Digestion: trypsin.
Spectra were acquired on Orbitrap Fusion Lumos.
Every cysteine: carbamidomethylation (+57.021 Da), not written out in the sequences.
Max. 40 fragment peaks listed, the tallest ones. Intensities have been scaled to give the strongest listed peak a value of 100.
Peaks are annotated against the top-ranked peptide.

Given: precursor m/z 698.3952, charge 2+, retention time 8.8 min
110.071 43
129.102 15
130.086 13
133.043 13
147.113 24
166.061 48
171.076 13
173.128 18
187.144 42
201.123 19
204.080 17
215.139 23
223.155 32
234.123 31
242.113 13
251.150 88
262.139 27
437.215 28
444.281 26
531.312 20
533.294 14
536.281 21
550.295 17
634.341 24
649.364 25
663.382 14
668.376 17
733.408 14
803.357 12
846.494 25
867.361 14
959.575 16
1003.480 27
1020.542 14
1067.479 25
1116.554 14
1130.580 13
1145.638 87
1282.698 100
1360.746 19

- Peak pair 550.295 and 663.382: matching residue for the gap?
  The spacing comes out at 113.087. That corresponds to leucine or isoleucine (L/I), residue mass 113.084.

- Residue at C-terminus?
  K, lysine.

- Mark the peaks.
  1282.698 y12
251.150 b2
1145.638 y11
110.071 H immonium
223.155 a2
437.215 b4
262.139 y2
846.494 y8
634.341 y6
147.113 y1
201.123 int. VT
173.128 int. VT-CO
550.295 b5
959.575 y9
129.102 y1-H2O
533.294 y5
733.408 y7
663.382 b6
130.086 y1-NH3

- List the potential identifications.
  IHGEILVTSAIDK
Match confidence: secure
Competing matches: n/a

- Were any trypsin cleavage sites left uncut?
  Missed sites: 0.

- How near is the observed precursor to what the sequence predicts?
  We calculate m/z 698.3957, so the error is -0.8 ppm.

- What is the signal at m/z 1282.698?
  The identity of the m/z 1282.698 peak is y12: the last 12 residues (HGEILVTSAIDK), charge 1+.